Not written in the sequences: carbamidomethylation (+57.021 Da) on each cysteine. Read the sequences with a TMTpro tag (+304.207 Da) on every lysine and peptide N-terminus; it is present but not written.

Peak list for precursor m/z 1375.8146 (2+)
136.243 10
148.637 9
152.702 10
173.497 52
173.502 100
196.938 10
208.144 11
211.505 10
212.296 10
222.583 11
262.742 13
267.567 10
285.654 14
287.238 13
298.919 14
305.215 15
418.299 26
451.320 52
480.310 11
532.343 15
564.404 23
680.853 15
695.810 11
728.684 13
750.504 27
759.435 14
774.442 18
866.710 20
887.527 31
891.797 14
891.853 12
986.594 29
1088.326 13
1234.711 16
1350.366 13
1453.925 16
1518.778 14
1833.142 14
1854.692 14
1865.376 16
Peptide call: LNGQGLVFTLPLTDQVSVIK (fairly confident, 90%)
Chemical formula: C114[13C]14H214N26[15N]4O35; Theoretical neutral mass: 2749.6239 Da; Precursor mass error: -3.4 ppm; Bonds covered: 9 of 19; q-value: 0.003; Source protein: Splicing factor 3A subunit 1 (Sf3a1, D3ZQM0); Location: 720-739
Annotated peaks:
136.243 10 unknown
148.637 9 unknown
152.702 10 unknown
173.497 52 unknown
173.502 100 unknown
196.938 10 unknown
208.144 11 unknown
211.505 10 unknown
212.296 10 unknown
222.583 11 unknown
262.742 13 unknown
267.567 10 unknown
285.654 14 unknown
287.238 13 unknown
298.919 14 unknown
305.215 15 intact tag
418.299 26 b(1)
451.320 52 y(1)
480.310 11 unknown
532.343 15 b(2)
564.404 23 y(2)
680.853 15 unknown
695.810 11 unknown
728.684 13 unknown
750.504 27 y(4)
759.435 14 unknown
774.442 18 b(5)
866.710 20 unknown
887.527 31 b(6)
891.797 14 unknown
891.853 12 unknown
986.594 29 b(7)
1088.326 13 unknown
1234.711 16 b(9)
1350.366 13 unknown
1453.925 16 unknown
1518.778 14 unknown
1833.142 14 unknown
1854.692 14 unknown
1865.376 16 unknown

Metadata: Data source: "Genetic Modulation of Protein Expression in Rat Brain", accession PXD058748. Sample: Rattus norvegicus. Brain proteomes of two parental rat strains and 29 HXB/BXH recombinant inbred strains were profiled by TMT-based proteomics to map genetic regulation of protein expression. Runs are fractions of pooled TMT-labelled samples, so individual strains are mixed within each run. Sample conditions: material: whole brain. The proteins had been digested by trypsin. The spectra come from Orbitrap Fusion, and fragmentation was by HCD.